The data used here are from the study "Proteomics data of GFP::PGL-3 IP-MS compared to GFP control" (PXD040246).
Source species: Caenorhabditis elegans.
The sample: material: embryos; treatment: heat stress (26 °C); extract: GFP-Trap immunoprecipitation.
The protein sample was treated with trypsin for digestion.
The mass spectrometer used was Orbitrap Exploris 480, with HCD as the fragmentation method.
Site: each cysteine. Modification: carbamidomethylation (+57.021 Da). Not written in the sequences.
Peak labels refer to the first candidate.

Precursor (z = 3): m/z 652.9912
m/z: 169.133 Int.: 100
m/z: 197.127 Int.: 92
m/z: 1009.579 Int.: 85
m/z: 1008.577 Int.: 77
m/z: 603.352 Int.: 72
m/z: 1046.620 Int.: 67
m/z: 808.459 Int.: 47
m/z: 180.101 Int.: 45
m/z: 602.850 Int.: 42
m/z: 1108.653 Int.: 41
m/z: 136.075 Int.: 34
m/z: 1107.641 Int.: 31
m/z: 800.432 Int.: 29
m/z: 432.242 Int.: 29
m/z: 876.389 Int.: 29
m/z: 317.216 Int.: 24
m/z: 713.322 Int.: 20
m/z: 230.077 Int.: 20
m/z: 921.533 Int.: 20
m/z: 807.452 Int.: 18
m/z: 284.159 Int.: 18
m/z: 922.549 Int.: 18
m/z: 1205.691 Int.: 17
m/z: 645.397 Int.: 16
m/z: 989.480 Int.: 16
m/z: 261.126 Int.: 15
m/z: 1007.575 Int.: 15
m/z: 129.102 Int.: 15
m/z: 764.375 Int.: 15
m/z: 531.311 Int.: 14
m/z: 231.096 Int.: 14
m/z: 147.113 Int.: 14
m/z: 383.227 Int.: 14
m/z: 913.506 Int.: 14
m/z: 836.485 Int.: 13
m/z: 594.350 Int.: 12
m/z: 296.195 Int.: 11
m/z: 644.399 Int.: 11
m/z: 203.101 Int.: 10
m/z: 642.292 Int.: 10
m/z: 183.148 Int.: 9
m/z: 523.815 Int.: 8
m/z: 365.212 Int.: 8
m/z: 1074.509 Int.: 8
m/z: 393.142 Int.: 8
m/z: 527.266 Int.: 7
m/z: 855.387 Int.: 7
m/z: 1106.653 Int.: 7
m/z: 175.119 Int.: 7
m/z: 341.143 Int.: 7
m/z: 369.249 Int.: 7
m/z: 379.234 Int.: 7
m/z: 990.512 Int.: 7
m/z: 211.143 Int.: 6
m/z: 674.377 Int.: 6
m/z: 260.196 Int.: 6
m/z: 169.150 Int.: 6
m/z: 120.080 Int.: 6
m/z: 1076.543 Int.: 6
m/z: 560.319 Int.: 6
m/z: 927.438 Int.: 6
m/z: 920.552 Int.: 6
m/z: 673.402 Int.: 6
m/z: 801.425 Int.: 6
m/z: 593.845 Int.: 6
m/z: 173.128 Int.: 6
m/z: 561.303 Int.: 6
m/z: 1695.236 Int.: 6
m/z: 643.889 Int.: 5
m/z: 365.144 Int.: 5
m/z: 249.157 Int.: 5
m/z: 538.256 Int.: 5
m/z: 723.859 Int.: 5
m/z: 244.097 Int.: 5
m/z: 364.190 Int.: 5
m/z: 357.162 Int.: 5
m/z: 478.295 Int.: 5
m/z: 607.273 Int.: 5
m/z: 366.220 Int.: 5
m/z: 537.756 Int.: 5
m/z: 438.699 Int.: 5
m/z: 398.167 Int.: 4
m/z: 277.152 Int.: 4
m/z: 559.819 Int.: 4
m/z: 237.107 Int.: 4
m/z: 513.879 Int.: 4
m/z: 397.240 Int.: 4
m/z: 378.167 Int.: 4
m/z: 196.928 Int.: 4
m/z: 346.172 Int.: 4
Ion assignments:
ion	m/z
imm Y	136.08
y1	175.12
y6++	357.16
y7++	438.70
y4	527.27
y5	642.29
y6	713.32
y12++	723.86
b8	855.39
y7	876.39
y8	989.48
Candidate sequences:
1. IGPDQWSALLYADQSHR: 90%
Modified residues: none | Molecular formula: C87H129N25O27 | Share of listed intensity explained: 10% | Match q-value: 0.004 | From protein: Regulation of longevity by E3 ubiquitin-protein ligase (rle-1, O45962) | Residues: 293-309 | Taxon: Caenorhabditis elegans | Observed mass: 1955.952 Da